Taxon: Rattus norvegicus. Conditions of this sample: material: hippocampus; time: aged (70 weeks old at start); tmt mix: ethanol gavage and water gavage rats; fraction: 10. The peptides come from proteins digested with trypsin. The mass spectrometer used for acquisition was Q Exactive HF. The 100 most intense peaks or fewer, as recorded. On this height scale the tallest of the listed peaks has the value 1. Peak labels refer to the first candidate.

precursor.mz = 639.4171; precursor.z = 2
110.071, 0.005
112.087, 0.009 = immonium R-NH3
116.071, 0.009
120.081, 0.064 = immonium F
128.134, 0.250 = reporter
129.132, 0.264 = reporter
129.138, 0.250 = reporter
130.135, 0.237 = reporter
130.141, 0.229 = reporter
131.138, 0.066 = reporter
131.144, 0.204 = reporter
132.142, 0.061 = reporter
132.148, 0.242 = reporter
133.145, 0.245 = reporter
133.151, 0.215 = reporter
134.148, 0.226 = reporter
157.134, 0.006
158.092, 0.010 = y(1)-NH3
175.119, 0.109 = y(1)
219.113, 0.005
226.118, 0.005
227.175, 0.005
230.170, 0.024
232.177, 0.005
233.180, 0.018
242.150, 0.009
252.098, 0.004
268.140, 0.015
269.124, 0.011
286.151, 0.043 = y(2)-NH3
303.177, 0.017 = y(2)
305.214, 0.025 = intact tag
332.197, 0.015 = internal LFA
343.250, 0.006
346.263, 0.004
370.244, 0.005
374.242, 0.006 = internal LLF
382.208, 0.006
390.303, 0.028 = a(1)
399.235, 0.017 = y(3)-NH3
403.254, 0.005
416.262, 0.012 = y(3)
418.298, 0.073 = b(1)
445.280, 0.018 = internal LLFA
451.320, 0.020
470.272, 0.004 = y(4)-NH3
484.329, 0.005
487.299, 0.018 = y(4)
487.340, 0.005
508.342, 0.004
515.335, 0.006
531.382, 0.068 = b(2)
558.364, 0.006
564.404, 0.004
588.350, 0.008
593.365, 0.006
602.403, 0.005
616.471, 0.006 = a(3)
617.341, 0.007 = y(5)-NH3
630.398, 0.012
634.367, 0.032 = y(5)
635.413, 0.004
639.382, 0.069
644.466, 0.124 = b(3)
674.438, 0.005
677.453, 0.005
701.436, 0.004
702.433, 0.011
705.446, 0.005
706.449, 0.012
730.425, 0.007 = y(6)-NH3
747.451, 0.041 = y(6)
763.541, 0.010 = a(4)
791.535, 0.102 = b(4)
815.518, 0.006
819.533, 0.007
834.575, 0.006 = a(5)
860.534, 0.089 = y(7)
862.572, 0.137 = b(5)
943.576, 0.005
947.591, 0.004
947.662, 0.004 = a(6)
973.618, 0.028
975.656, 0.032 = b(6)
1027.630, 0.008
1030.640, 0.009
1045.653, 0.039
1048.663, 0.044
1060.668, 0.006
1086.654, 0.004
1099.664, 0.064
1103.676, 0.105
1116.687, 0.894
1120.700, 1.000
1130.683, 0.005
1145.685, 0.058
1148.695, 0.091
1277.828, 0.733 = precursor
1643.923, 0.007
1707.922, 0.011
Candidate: (tmtpro)-LLLFAIQR (confident, 99%)
Modifications: a TMTpro tag on the N-terminus
Molecular formula: C55[13C]7H105N13[15N]2O13
Calculated mass: 1276.8192 Da
Precursor error: +0.4 ppm
Share of listed intensity explained: 61%
Bonds covered: 7 of 7
From protein: Vacuolar protein sorting-associated protein 53 homolog (Vps53, A6HGU5)
Residues: 343-350
Species: Rattus norvegicus
Precursor neutral mass: 1276.820 Da
Residues whose order the peaks leave open: none